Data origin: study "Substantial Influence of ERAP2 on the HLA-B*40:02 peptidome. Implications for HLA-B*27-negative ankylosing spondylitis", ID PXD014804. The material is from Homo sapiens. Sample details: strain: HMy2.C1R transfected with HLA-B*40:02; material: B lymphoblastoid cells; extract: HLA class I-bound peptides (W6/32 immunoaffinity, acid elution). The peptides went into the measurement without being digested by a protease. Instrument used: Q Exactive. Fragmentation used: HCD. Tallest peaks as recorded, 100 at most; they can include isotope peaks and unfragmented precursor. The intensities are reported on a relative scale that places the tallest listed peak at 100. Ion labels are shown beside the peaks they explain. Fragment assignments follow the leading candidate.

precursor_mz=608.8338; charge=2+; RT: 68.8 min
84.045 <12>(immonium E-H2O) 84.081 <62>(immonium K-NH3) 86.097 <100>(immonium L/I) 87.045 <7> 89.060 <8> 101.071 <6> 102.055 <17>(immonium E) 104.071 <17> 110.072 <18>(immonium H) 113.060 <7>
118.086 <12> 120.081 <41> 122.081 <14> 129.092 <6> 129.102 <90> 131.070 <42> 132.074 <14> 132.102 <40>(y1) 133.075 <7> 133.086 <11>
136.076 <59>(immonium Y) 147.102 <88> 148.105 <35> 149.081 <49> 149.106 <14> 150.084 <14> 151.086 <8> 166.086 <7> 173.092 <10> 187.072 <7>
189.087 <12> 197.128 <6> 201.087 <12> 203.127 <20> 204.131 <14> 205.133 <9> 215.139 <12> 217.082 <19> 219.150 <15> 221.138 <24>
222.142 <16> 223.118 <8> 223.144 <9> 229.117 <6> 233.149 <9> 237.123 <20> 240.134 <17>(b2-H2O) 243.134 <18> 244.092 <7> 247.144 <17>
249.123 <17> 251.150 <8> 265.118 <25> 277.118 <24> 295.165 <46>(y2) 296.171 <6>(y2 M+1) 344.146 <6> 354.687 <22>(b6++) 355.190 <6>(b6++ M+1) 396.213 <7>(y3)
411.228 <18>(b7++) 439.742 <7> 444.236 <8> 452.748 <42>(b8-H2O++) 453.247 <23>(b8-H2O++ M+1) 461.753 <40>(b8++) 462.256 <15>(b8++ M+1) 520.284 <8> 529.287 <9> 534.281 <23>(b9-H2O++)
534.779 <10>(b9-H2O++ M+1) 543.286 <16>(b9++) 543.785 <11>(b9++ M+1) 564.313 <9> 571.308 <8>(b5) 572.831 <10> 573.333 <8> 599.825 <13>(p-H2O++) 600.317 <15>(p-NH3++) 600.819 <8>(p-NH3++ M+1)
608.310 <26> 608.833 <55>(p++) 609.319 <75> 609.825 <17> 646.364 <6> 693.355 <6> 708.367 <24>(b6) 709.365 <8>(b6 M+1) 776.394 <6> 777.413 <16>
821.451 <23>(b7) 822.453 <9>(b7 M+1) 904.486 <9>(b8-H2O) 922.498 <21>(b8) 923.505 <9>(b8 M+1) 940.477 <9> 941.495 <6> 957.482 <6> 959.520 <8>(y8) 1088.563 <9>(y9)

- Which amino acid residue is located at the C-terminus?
  L/I, leucine or isoleucine.

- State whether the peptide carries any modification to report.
  The answer is no.

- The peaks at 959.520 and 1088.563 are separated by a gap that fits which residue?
  Subtraction gives 129.043, which matches the residue mass of glutamate (E) (129.043).

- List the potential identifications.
  KEAELHLTYL, almost certain, 99%

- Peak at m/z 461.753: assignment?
  The signal at m/z 461.753 corresponds to b8++, namely the first 8 residues (KEAELHLT), charge 2+.

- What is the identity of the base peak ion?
  Identity of m/z 86.097: immonium L/I - the immonium ion of leucine or isoleucine.

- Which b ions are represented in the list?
  b5, b6, b7, b8 and b9.